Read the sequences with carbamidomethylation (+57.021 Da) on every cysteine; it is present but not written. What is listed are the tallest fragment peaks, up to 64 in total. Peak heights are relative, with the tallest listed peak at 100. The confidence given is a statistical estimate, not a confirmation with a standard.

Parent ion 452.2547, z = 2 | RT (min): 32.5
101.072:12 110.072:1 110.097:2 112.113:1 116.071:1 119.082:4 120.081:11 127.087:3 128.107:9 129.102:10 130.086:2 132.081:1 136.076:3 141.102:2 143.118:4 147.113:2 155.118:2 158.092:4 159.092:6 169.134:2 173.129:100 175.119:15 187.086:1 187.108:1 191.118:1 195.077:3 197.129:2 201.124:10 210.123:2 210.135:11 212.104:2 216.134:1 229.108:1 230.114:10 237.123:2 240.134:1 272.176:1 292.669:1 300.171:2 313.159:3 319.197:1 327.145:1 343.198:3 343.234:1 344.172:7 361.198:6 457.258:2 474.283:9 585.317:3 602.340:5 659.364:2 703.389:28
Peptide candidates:
* TVTQLWR [99%]
Precursor error: -2.8 ppm | Matched intensity: 70% | Precursor neutral mass: 902.495 Da
Peak labels:
imm(Q)	101.07
y1-17	158.09
imm(W)	159.09
a2	173.13
y1	175.12
b2	201.12
internal-TQ-18	212.10
internal-TQ	230.11
internal-LW-28	272.18
internal-LW	300.17
internal-TQL	343.20
y2-17	344.17
y2	361.20
y3-17	457.26
y3	474.28
y4-17	585.32
y4	602.34
y5	703.39

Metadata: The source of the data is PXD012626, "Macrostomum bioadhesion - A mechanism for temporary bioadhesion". The sample was prepared from Macrostomum lignano. Protease: trypsin. MS2 spectra: HCD, acquired on Q Exactive.